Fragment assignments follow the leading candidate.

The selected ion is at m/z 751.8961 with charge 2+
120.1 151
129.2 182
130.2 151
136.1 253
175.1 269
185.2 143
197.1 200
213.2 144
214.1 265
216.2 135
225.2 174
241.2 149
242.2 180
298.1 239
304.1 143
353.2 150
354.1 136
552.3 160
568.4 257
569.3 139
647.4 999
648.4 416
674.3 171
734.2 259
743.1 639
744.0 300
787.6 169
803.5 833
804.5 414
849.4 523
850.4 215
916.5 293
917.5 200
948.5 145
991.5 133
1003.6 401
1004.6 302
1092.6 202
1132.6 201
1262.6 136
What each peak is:
647.4: y5
803.5: y7
743.1: precursor-H2O 2+
648.4: y5 13C
804.5: y7 13C
1003.6: y9
1004.6: y9 13C
916.5: y8
175.1: y1
214.1: a2
1132.6: y10
917.5: y8 13C
242.2: b2
225.2: b2-NH3
120.1: imm(F)
353.2: b3-H2O
Rank 1: QLEESLGVPLFDR
Match confidence: 99%
Intensity explained: 56%
Bonds covered: 7 of 12
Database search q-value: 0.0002

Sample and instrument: The protease used was trypsin. Precursors were fragmented using HCD; instrument: Orbitrap Fusion. Fragment m/z values are accurate only to about 0.5.